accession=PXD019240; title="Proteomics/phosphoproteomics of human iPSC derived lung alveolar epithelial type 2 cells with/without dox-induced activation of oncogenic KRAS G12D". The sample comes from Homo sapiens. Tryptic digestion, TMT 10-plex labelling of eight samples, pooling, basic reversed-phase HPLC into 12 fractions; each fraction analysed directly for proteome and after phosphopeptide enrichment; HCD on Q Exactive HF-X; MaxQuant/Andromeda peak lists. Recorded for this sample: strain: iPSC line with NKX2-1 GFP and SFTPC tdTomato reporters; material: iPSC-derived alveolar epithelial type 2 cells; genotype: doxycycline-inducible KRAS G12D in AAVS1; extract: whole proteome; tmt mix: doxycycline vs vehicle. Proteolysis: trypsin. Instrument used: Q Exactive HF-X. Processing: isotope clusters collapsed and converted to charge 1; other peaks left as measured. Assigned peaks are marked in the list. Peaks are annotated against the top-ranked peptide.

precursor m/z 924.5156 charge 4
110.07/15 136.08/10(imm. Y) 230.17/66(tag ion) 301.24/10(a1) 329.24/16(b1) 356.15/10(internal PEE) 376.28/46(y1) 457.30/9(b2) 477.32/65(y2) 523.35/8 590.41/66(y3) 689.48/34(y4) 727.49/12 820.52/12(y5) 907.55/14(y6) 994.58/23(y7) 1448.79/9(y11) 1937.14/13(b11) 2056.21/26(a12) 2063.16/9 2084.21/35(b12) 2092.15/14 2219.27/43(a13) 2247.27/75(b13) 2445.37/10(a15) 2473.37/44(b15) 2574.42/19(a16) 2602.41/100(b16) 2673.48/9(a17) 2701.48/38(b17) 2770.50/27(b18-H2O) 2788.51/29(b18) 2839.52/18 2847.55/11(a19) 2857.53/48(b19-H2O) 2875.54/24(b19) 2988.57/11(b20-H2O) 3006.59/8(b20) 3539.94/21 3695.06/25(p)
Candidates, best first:
1. [TMT6plex]-VQVEYK[TMT6plex]GETK[TMT6plex]SFYPEEVSSMVLTK[TMT6plex] (99%)
PTMs: a TMT 6/10/11-plex tag on the N-terminus, a TMT 6/10/11-plex tag on K6, a TMT 6/10/11-plex tag on K10 and a TMT 6/10/11-plex tag on K24
Theoretical neutral mass: 3694.0351 Da
Mass error: -0.5 ppm
Share of listed intensity explained: 91%
Protein's organism: Homo sapiens
Measured neutral mass: 3694.033 Da
Residues the ladder does not order: V3-S11, P14-E15